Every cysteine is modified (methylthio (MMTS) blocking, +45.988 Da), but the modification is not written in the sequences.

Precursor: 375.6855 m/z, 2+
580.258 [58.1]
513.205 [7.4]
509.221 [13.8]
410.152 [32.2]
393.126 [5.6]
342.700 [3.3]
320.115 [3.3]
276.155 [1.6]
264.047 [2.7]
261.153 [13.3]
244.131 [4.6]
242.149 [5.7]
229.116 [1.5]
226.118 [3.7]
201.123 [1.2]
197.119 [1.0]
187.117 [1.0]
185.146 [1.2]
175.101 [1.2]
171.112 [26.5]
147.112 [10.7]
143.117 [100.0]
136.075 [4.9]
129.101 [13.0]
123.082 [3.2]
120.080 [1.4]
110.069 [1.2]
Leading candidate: GIAVCNK
Probability correct: 99%
PTMs: only the fixed ones; Calculated monoisotopic mass: 749.3564 Da; Error: +0.0 ppm; Explained intensity: 88%; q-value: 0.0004; Protein match: Transthyretin-like family protein (HPBE_LOCUS9296, A0A183FP04)
Peak identities: 129.101 -> y1-18; 143.117 -> a2; 147.112 -> y1; 171.112 -> b2; 242.149 -> b3; 244.131 -> y2-17; 261.153 -> y2; 264.047 -> internal CN; 393.126 -> y3-17; 410.152 -> y3; 509.221 -> y4; 580.258 -> y5

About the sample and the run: Species sampled: Heligmosomoides polygyrus bakeri. Sample details: material: excretory-secretory products; time: L4 stage (6 days post infection). Digestion: trypsin. Source instrument: LTQ Orbitrap Elite.